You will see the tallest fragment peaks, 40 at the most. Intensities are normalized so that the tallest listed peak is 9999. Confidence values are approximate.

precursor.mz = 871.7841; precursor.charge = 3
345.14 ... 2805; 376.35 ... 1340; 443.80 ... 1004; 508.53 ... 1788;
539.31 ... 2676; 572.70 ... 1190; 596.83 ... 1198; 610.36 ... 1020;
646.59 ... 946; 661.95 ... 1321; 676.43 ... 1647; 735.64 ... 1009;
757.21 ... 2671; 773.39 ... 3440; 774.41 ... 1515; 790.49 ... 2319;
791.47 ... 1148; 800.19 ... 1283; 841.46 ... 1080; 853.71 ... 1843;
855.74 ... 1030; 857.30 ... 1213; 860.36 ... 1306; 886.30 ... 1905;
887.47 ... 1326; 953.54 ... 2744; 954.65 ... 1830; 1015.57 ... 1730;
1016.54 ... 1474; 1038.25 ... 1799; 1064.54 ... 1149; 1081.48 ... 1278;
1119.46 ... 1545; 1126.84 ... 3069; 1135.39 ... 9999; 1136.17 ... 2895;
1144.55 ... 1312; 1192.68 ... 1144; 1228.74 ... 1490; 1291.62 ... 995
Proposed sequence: (tmt)-DPPAYIEEFLQQYNHYK(tmt) (confidence 99%)
Molecular formula: C117[13C]8H179N25[15N]2O34
Calculated monoisotopic mass: 2612.3317 Da
Precursor error: -0.5 ppm
Backbone bonds with an ion: 12 of 16
Protein match: Protein SDA1 homolog (SDAD1, Q9NVU7)
Taxon: Homo sapiens
Observed mass: 2612.330 Da
Order taken from the database: P2-A4, L10-Q11, H15-Y16
Fragment assignments: 345.14 [b1]; 376.35 [y1]; 443.80 [b6++]; 539.31 [y2 or b3]; 572.70 [b8++]; 610.36 [b4]; 646.59 [b9++]; 661.95 [y8++]; 676.43 [y3]; 735.64 [y9++]; 757.21 [y16+++]; 773.39 [b5]; 774.41 [b5 13C]; 790.49 [y4]; 791.47 [y4 13C]; 800.19 [y10++]; 953.54 [y5]; 954.65 [y5 13C]; 1015.57 [b7]; 1038.25 [y14++ or b15++]; 1064.54 [y6-NH3]; 1081.48 [y6]; 1119.46 [b16++]; 1135.39 [y16++]; 1144.55 [b8]; 1192.68 [y7-NH3]; 1291.62 [b9]

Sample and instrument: Material from Homo sapiens was analysed. The sample: fraction: 18. Protein cleavage by trypsin. Fragmentation by CID; spectra measured on Orbitrap Fusion Lumos. MS2 resolution: low (0.5 m/z tolerance).